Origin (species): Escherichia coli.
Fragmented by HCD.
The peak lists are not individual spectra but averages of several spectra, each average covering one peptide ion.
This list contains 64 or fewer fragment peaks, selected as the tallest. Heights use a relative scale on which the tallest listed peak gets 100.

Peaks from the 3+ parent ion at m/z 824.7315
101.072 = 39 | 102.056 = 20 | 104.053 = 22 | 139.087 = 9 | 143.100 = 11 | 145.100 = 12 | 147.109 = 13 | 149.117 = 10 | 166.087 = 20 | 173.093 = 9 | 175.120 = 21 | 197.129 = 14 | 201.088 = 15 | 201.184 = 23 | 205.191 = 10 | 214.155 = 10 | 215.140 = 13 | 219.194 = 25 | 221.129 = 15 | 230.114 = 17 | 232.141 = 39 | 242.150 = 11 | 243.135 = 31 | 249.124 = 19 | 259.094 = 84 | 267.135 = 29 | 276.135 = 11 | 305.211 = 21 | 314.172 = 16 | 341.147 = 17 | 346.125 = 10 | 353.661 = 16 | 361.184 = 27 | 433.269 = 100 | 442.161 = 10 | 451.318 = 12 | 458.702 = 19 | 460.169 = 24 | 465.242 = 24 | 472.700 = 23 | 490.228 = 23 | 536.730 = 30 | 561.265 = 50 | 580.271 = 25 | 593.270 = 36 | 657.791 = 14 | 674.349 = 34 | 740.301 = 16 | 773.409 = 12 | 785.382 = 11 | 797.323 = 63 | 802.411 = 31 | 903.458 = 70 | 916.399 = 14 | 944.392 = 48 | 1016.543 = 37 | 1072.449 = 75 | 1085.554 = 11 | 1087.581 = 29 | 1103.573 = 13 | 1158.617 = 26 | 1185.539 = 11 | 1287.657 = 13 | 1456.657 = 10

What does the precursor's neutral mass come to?
It comes to 2471.173 Da, via (m/z − 1.00728) × 3.

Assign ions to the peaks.
175.120  y1
232.141  y2
361.184  y3
490.228  y4
561.265  y5
674.349  y6
802.411  y7
903.458  y8
1016.543  y9
1087.581  y10
1158.617  y11
1287.657  y12
465.242  b1
580.271  b2
740.301  b3
797.323  b4
944.392  b5
1072.449  b6
1185.539  b7
1456.657  b10
785.382  y7-NH3
916.399  a5
173.093  internal EA-CO
197.129  internal LT-H2O
201.088  internal EA
214.155  internal QL-CO
215.140  internal LT
230.114  internal TQ
242.150  internal QL
243.135  internal LE
259.094  internal EE
276.135  internal FQ
314.172  internal LEA
101.072  Imm-Q
102.056  Imm-E
305.211  tag ion

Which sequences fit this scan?
[iTRAQ8plex]-C[Carbamidomethyl]DC[Carbamidomethyl]GFQLEAALTQIAEEGR
Estimated confidence: high, 99%